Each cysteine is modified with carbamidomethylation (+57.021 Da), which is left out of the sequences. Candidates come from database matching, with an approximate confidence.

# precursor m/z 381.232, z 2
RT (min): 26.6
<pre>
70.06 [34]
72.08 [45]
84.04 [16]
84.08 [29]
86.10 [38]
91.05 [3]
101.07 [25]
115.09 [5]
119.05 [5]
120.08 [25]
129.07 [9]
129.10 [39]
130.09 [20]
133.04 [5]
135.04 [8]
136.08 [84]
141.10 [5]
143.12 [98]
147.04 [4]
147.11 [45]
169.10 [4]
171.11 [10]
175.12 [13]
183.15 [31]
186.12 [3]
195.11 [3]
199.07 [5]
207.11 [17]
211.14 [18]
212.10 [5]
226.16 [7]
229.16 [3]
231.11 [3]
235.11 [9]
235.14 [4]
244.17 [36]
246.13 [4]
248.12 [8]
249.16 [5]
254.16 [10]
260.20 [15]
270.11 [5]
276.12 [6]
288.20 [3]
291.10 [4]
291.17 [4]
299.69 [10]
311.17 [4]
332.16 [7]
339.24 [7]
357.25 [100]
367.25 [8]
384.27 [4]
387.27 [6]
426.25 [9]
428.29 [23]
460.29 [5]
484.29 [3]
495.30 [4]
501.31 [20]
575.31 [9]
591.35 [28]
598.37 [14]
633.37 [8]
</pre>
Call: AVYAPLK
Confidence in the match: 0.98
Modified residues: none
Elemental formula: C37H60N8O9
Calculated monoisotopic mass: 760.4483 Da
Share of listed intensity explained: 68%
Bond coverage: 5 of 6
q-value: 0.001
Protein match: protein disulfide-isomerase (KIW84_020884, A0A9D4Y8K6)
Location: 363-369
Order not shown by the fragments: A1-V2
Labelled peaks: y3 357.25 | a2 143.12 | Imm-Y 136.08 | y1 147.11 | Imm-V 72.08 | y1-H2O 129.10 | Imm-L/I 86.10 | Imm-P 70.06 | int. PL-CO 183.15 | Imm-K-NH3 84.08 | y5 591.35 | y4 428.29 | y1-NH3 130.09 | int. PL 211.14 | int. YA-CO 207.11 | y2 260.20 | b2 171.11 | int. YA 235.11 | int. YAP 332.16 | y3-H2O 339.24 | int. AP-CO 141.10 | int. AP 169.10

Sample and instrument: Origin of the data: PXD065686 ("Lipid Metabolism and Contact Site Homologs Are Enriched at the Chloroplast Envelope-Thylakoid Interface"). The sample was taken from Lathyrus oleraceus. Recorded for this sample: material: chloroplast membrane fraction; extract: sucrose gradient membrane fraction, in-gel tryptic digest. The sample was digested using trypsin. Instrument used: Orbitrap Eclipse.